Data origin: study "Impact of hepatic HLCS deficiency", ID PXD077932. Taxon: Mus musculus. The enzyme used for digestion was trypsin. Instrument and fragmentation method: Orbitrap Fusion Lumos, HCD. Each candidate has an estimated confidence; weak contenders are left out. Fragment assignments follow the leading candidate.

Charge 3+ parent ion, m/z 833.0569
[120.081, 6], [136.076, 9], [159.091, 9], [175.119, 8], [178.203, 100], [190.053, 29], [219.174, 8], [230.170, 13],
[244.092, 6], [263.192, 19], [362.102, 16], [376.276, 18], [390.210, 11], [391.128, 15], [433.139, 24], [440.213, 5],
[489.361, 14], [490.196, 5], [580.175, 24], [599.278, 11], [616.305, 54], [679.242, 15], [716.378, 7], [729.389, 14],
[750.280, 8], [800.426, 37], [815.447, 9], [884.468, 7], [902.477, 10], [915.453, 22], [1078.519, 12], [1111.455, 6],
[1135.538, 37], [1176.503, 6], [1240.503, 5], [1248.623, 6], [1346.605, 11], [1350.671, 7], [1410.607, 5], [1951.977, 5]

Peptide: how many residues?
24 amino acid residues.

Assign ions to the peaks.
y1	175.12
y4	390.21
y6	616.31
y7	729.39
y8	800.43
y9	915.45
y10	1078.52
y11	1135.54
y12	1248.62
b1	190.05
b3	362.10
b4	433.14
b5	580.18
b6	679.24
b7	750.28
y6-NH3	599.28
internal DGA	244.09
internal DGAM[+15.9949]	391.13
Y immonium	136.08

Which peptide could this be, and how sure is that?
[+42.0106]-M[+15.9949]DGAM[+15.9949]VAGDLLTLGYDALPEGASR
Estimated confidence: 99%

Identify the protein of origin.
Family with sequence similarity 98, member C (Fam98c, E9PYD1), residues 1 to 24.

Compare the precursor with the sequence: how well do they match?
The error is -0.9 ppm, given a calculated m/z of 833.0577.

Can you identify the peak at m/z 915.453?
m/z 915.453 corresponds to y9, i.e. the last 9 residues (DALPEGASR), charge 1+.